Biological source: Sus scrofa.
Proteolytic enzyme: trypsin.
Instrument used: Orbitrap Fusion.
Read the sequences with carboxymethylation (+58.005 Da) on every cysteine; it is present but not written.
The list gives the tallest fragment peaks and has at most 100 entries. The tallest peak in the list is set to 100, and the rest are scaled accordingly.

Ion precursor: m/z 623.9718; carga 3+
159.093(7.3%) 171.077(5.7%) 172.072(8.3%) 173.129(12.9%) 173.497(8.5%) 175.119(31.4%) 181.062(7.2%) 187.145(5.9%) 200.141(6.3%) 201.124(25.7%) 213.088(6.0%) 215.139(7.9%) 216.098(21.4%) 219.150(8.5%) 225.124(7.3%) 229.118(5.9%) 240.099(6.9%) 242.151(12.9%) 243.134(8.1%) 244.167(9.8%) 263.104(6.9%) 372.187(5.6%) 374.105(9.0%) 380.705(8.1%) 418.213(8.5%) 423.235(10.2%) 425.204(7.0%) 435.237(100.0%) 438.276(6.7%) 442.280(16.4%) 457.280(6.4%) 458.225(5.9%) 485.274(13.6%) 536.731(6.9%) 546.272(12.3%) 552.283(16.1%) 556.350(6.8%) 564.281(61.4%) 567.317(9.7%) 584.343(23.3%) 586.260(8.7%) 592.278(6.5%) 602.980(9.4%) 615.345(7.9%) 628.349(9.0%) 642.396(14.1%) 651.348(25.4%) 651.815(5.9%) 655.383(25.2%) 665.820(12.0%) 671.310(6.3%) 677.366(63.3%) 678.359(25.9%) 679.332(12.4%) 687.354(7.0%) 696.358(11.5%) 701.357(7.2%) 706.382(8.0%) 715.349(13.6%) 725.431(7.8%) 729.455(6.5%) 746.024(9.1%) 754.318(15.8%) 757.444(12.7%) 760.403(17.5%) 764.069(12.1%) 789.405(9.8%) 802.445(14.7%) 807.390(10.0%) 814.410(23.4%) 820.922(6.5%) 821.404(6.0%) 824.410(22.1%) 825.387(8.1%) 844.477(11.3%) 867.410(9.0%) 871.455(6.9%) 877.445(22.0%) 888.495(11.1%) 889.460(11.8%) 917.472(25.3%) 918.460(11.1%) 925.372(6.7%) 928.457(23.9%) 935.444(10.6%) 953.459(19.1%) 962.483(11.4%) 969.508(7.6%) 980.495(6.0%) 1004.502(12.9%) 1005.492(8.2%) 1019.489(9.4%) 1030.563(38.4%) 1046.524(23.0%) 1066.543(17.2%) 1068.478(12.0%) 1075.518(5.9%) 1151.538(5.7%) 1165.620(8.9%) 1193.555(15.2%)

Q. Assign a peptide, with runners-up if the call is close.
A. KENIVAFDEM[Oxidation]IEPYR
Conf.: 0.99
Next best: none in contention

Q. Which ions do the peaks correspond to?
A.
  175.12 y1
  435.24 y3
  564.28 y4
  677.37 y5
  824.41 y6
  953.46 y7
  1068.48 y8
  372.19 b3
  485.27 b4
  584.34 b5
  655.38 b6
  802.45 b7
  917.47 b8
  1046.52 b9
  1193.56 b10
  418.21 y3-NH3
  546.27 y4-H2O
  760.40 y6-CH4SO
  807.39 y6-NH3
  935.44 y7-H2O
  1151.54 y9-CH4SO
  567.32 b5-NH3
  457.28 a4
  556.35 a5
Another precursor seems to contribute: GNFNYVEFTR, 2+, precursor 623.79. Ions: b2 172.07, y3 423.24, y4 552.28, y5 651.35, y6 814.41, y7 928.46